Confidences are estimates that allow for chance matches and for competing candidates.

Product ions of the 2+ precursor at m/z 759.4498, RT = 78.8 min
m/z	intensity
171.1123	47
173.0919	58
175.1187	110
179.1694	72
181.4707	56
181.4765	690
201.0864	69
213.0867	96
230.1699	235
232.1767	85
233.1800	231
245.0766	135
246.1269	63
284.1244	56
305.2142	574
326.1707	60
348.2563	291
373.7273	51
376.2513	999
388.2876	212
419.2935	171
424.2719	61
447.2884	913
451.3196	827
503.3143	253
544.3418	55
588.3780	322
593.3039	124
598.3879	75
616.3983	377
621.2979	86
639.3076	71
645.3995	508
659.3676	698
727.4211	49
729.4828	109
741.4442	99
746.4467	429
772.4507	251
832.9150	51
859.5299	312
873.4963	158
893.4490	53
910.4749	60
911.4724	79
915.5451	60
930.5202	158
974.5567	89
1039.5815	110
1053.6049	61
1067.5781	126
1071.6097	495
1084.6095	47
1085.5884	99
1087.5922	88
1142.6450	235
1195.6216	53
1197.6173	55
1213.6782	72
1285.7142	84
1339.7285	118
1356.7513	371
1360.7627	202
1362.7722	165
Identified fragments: 451.32 is y1; 588.38 is y2; 645.40 is y3; 746.45 is y4; 373.73 is y4++; 859.53 is y5; 974.56 is y6; 1071.61 is y7; 1142.65 is y8; 376.25 is b1; 447.29 is b2; 544.34 is b3; 659.37 is b4; 772.45 is b5; 873.50 is b6; 930.52 is b7; 1067.58 is b8; 1053.60 is y7-H2O; 348.26 is a1; 419.29 is a2; 1039.58 is a8; 213.09 is PD internal; 284.12 is APD internal; 326.17 is PDI internal; 621.30 is PDITGH internal; 305.21 is intact tag
Top candidate: [+304.2071]-AAPDITGHK[+304.2071]
Reliability: very strong
Next best: n/a
Modified residues: a TMTpro tag on the N-terminus and a TMTpro tag on K9 | Intensity explained: 62% | Bonds covered: 8 of 8 | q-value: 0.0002 | Order not fixed by the main ion series: none

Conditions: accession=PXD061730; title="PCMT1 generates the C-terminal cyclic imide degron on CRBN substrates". Species in the dataset: Homo sapiens and Mus musculus. Recorded for this sample: run type: fraction series; material: hippocampus; tmt channels: wild type and Crbn knockout mice (4 each); fraction: 10. enzyme=trypsin. Spectra were recorded on Orbitrap Eclipse using HCD fragmentation.